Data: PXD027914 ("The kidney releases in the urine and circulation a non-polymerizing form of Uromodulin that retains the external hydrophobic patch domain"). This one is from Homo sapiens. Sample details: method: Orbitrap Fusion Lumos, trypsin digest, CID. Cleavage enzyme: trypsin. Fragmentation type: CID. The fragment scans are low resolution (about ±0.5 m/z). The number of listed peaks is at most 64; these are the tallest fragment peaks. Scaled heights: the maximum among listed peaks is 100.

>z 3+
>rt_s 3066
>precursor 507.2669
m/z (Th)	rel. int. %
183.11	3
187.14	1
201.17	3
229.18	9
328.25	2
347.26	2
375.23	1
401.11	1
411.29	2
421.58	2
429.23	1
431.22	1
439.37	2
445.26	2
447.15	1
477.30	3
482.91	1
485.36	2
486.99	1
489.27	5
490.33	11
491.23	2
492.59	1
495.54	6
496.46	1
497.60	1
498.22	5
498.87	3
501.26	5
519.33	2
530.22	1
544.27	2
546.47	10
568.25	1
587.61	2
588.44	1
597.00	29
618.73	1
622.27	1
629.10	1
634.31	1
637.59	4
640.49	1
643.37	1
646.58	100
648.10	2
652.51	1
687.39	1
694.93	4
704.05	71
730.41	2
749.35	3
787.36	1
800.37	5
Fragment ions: 749.35 (y7), 439.37 (y8++ +K), 546.47 (y10++ +TL), 597.00 (y11++ +T), 646.58 (y12++ +V), 704.05 (y13++ +N(deam)), 229.18 (b2 +IN(deam)), 587.61 (b11++), 637.59 (y12-H2O++), 694.93 (y13-H2O++), 201.17 (a2)
What it could be:
  IN(deam)VTTLKDDGDISK, 99%
Modified residues: deamidation on N2; Molecular formula: C64H110N16O26; Theoretical neutral mass: 1518.7777 Da; Matched intensity: 72%; Cleavages seen: 7 of 13; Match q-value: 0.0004; Source protein: Glycoprotein integral membrane protein 1 (GINM1, Q9NU53); Residues: 45-58; Taxon: Homo sapiens; Neutral mass: 1518.779 Da; Order not shown by the fragments: T5-L6, D8-D11, I12-K14